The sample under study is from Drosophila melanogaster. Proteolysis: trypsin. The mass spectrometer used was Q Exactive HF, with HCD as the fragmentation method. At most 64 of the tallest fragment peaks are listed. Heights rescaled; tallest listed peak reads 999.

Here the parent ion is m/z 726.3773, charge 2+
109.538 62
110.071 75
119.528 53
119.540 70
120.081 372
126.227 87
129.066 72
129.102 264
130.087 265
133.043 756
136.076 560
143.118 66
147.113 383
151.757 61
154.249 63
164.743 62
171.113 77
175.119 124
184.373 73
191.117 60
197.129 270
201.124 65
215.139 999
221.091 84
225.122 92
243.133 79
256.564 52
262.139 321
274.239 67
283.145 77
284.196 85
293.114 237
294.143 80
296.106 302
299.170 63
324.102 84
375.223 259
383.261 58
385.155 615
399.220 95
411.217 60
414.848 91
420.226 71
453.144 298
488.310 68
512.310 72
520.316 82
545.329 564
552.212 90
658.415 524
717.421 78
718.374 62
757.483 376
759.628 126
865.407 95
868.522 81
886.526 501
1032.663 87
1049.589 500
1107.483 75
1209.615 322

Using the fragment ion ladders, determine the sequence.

Neutral precursor mass: 1450.740 Da, from m/z 726.3773 at charge 2+.

From the C-terminus, the y series, with water plus one proton (19.018) as its origin:
y1 147.113: +128.095 = K
y2 262.139: +115.026 = D
y3 375.223: +113.084 = L/I
y4 488.310: +113.087 = L/I
y5 545.329: +57.019 = G
y6 658.415: +113.086 = L/I
y7 757.483: +99.068 = V
y8 886.526: +129.043 = E
y9 1049.589: +163.063 = Y
y10 1209.615: +160.026 = C(+57.02)
The last y ion falls 242.13 short of MH+, which corresponds to a gap that could be E + L/I, or K + N

Putting the steps together: <242.13>C(+57.02)YEVLGLLDK. This is not a full sequence. L is written for L/I.

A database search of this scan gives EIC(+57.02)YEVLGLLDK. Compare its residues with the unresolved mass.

242.13: EI, 242.127 by calculation
Calculated mass 1450.738 Da; observed 1450.740 Da.

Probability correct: 0.99
Assigned peaks:
| m/z | ion |
|---|---|
| 129.102 | y1-H2O |
| 130.087 | y1-NH3 |
| 133.043 | imm(C(cam)) |
| 136.076 | imm(Y) |
| 143.118 | internal LG-CO |
| 147.113 | y1 |
| 171.113 | internal LG |
| 215.139 | a2 |
| 225.122 | b2-H2O |
| 243.133 | b2 |
| 262.139 | y2 |
| 284.196 | internal LGL |
| 293.114 | internal YE |
| 296.106 | internal C(+57.02)Y-CO |
| 324.102 | internal C(+57.02)Y |
| 375.223 | y3 |
| 385.155 | b3-H2O |
| 453.144 | internal C(+57.02)YE |
| 488.310 | y4 |
| 545.329 | y5 |
| 552.212 | internal C(+57.02)YEV |
| 658.415 | y6 |
| 757.483 | y7 |
| 868.522 | y8-H2O |
| 886.526 | y8 |
| 1049.589 | y9 |
| 1209.615 | y10 |